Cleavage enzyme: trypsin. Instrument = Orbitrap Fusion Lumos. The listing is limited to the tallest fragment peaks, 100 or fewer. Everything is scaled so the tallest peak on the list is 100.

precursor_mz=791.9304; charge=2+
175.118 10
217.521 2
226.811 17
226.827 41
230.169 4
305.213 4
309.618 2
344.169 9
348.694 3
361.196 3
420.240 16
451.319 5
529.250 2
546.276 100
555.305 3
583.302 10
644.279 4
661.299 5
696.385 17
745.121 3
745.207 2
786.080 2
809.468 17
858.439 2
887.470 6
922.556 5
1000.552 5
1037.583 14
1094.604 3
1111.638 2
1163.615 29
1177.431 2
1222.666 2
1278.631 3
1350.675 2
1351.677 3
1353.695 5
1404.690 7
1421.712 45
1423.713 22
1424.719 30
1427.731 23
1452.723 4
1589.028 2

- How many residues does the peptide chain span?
  It contains 10 residues.

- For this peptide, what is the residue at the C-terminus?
  Arginine [R].

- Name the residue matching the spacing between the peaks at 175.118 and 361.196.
  The spacing comes out at 186.078. That corresponds to tryptophan (W), residue mass 186.079.

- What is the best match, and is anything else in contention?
    [+304.2071]-DYLLIDGQWR 0.99

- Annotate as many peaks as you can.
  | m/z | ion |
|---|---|
| 175.118 | y1 |
| 305.213 | cleaved tag |
| 344.169 | y2-17 |
| 361.196 | y2 |
| 420.240 | b1 |
| 529.250 | y4-17 |
| 546.276 | y4 |
| 555.305 | a2 |
| 583.302 | b2 |
| 644.279 | y5-17 |
| 661.299 | y5 |
| 696.385 | b3 |
| 809.468 | b4 |
| 887.470 | y7 |
| 922.556 | b5 |
| 1000.552 | y8 |
| 1037.583 | b6 |
| 1094.604 | b7 |
| 1163.615 | y9 |
| 1222.666 | b8 |

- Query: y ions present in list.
  y1, y2, y4, y5, y7, y8 and y9.

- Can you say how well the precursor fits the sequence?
  -0.8 ppm, based on a calculated m/z of 791.9311.

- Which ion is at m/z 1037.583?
  At m/z 1037.583: b6, corresponding to the first 6 residues (DYLLID), charge 1+.

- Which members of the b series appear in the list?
  b1, b2, b3, b4, b5, b6, b7 and b8.